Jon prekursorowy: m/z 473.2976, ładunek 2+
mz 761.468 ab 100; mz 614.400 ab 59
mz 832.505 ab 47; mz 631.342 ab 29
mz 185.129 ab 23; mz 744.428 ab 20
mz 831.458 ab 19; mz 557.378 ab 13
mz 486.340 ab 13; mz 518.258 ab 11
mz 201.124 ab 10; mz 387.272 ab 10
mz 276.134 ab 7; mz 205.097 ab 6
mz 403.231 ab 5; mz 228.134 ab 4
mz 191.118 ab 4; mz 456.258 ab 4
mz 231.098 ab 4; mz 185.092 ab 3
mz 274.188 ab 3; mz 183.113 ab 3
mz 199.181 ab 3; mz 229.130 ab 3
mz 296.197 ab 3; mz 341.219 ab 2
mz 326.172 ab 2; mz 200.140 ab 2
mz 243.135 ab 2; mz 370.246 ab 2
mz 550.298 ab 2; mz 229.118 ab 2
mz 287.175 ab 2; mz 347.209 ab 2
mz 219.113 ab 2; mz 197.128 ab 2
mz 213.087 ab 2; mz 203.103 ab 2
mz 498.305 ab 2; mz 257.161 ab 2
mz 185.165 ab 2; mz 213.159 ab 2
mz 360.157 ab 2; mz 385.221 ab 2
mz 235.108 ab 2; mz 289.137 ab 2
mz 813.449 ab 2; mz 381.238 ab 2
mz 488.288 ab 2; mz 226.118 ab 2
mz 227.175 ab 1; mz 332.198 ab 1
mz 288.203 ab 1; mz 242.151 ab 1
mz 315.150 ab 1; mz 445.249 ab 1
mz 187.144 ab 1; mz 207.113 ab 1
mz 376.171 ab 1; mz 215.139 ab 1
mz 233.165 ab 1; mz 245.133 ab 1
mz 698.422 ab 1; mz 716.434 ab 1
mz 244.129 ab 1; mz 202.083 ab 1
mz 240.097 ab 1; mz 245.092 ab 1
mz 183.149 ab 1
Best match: IAFGAVLVR
Estimated confidence: 99%
Modifications: none
Chemical formula: C45H76N12O10
Theoretical neutral mass: 944.5807 Da
Protein match: Nucleolar complex protein 14 (NOP14, Q99207)
Neutral mass: 944.581 Da
Labelled peaks:
ion	m/z
y7	761.468
y6	614.400
y8	832.505
b2	185.129
y5	557.378
y4	486.340
y3	387.272
int AFG	276.134
int FG	205.097
int GAV	228.134
int AF-CO	191.118
y2	274.188
int GAVL	341.219
y3-NH3	370.246
int AF	219.113
y2-NH3	257.161
int VL-CO	185.165
int VL	213.159
y7++	381.238
b3	332.198

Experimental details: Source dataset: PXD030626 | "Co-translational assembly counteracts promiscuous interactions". Sample organism: Saccharomyces cerevisiae. Recorded for this sample: material: affinity pull-down eluate. Enzymatic digestion was performed using trypsin. Measured on Orbitrap Fusion Lumos. Peaks come from MaxQuant's processed lists, in which most multiply charged fragments are given as 1+.